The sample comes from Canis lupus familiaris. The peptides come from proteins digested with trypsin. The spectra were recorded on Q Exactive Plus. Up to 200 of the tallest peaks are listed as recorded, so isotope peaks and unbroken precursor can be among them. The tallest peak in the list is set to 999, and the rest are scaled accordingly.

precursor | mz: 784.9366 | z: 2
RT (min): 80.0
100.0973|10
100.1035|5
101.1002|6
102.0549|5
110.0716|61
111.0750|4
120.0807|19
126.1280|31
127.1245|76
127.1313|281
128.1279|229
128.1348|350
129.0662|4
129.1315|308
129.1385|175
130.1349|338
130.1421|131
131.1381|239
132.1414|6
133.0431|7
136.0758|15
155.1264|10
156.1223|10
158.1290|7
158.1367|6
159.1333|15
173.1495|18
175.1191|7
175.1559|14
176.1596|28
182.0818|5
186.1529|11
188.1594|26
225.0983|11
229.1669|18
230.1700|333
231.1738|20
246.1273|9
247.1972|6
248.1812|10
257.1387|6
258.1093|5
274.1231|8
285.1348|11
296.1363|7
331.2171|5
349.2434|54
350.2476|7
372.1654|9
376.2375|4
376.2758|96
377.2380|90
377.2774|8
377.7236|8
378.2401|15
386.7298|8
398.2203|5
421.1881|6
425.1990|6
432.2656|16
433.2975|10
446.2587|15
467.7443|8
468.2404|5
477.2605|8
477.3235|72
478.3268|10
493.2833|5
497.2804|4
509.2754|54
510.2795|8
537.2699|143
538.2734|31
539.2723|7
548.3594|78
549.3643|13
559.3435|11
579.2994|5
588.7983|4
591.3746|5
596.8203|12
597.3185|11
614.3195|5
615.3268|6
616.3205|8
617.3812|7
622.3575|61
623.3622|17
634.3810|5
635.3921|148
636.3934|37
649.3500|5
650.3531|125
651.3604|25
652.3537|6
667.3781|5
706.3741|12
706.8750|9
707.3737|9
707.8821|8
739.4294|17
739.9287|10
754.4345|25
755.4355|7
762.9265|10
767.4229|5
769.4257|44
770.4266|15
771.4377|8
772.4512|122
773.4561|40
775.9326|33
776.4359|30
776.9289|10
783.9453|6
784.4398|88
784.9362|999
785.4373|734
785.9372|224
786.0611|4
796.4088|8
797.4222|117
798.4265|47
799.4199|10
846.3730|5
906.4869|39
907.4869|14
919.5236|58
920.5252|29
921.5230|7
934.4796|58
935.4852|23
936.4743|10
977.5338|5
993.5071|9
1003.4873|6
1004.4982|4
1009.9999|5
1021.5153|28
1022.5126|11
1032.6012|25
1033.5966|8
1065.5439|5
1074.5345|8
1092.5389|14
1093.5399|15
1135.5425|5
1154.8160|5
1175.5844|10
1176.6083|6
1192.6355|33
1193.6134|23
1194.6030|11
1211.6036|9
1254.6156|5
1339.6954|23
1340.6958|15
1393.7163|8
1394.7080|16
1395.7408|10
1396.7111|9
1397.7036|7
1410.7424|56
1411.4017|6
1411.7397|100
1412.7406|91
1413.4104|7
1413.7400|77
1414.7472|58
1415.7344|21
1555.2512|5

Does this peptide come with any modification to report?
Yes, the peptide carries a TMT 6/10/11-plex tag on the N-terminus, carbamidomethylation on C2 and a TMT 6/10/11-plex tag on K9.

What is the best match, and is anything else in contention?
#1 [TMT6plex]-FC[Carbamidomethyl]LFHSATK[TMT6plex] | 99%

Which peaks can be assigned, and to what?
376.2758 y1, 477.3235 y2, 548.3594 y3, 635.3921 y4, 772.4512 y5, 386.7298 y5++, 919.5236 y6, 1032.6012 y7, 1192.6355 y8, 596.8203 y8++, 377.2380 b1, 537.2699 b2, 650.3531 b3, 797.4222 b4, 934.4796 b5, 467.7443 b5++, 1021.5153 b6, 617.3812 y4-H2O, 754.4345 y5-H2O, 377.7236 y5-H2O++, 1074.5345 b7-H2O, 1175.5844 b8-H2O, 349.2434 a1, 509.2754 a2, 622.3575 a3, 769.4257 a4, 906.4869 a5, 775.9326 prec-H2O++, 784.9362 prec++, 225.0983 internal HS, 246.1273 internal C[Carbamidomethyl]L-CO, 257.1387 internal FH-CO, 274.1231 internal C[Carbamidomethyl]L, 285.1348 internal FH, 296.1363 internal HSA, 372.1654 internal FHS, 398.2203 internal LFH, 421.1881 internal C[Carbamidomethyl]LF, 110.0716 immonium H, 120.0807 immonium F, 133.0431 immonium C(cam), 230.1700 intact tag, 126.1280 tag reporter, 127.1245 tag reporter, 127.1313 tag reporter, 128.1279 tag reporter, 128.1348 tag reporter, 129.1315 tag reporter, 129.1385 tag reporter, 130.1349 tag reporter, 130.1421 tag reporter, 131.1381 tag reporter, 111.0750 immonium H isotope, 132.1414 tag reporter isotope, 231.1738 intact tag isotope, 350.2476 a1 isotope, 377.2774 y1 isotope, 378.2401 b1 isotope, 478.3268 y2 isotope, 510.2795 a2 isotope, 538.2734 b2 isotope, 539.2723 b2 2nd isotope, 549.3643 y3 isotope, 597.3185 y8++ isotope, 623.3622 a3 isotope, 636.3934 y4 isotope, 651.3604 b3 isotope, 755.4355 y5-H2O isotope, 770.4266 a4 isotope, 773.4561 y5 isotope, 776.4359 prec-H2O++ isotope, 785.4373 prec++ isotope, 785.9372 prec++ 2nd isotope, 798.4265 b4 isotope, 907.4869 a5 isotope, 920.5252 y6 isotope, 921.5230 y6 2nd isotope, 935.4852 b5 isotope, 1022.5126 b6 isotope, 1033.5966 y7 isotope

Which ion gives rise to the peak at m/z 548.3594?
Ion: y3. m/z: 548.3594. Corresponds to the last 3 residues (ATK), charge 1+.

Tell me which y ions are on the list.
y1, y2, y3, y4, y5, y6, y7 and y8.

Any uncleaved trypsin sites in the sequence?
None present.

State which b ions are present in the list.
b1, b2, b3, b4, b5 and b6.